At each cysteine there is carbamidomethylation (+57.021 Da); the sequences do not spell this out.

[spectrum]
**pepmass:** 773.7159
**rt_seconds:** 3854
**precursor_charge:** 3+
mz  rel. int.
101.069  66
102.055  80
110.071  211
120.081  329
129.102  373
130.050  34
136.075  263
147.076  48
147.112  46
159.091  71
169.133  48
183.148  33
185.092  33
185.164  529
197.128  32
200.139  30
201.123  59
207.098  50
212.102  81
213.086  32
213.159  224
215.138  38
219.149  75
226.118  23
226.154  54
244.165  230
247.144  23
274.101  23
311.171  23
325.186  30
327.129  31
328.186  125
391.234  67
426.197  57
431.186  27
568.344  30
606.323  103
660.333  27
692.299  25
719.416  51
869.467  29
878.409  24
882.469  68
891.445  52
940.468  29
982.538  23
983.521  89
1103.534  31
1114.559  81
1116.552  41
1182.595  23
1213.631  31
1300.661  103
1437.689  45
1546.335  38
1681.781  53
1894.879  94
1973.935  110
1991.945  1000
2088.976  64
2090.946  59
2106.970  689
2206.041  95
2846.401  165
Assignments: 101.069 immonium Q; 102.055 immonium E; 110.071 immonium H; 120.081 immonium F; 129.102 y1-18; 136.075 immonium Y; 147.112 y1; 185.092 internal-DP-28; 185.164 a2; 201.123 internal-LS; 212.102 internal-PN; 213.086 internal-DP; 213.159 b2; 226.154 y2-18; 244.165 y2; 311.171 internal-PNV; 327.129 internal-DPN; 328.186 b3; 391.234 y3; 426.197 internal-VDPN; 606.323 y5; 692.299 internal-PNVDEH; 882.469 y7; 983.521 y8; 1103.534 y19(2+); 1114.559 y9; 1213.631 y10; 1300.661 y11; 1681.781 y14; 1894.879 y16; 1973.935 y17-18; 1991.945 y17; 2088.976 y18-18; 2106.970 y18; 2206.041 y19
ID: IVDPNVDEHSVMTYLSQFPK 99%
PTMs: none | Molecular formula: C104H159N25O33S | Theoretical neutral mass: 2318.1253 Da | Precursor error: +0.3 ppm | Matched intensity: 82% | Bonds covered: 14 of 19 | Neutral mass: 2318.126 Da | Stretches of unproven order: N5-V6, D7-H9, Y14-L15, S16-Q17

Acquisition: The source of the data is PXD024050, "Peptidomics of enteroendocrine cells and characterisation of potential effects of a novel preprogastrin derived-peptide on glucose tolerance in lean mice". The sample was obtained from Mus musculus. The peptides were analyzed without enzymatic digestion. Source instrument: Q Exactive.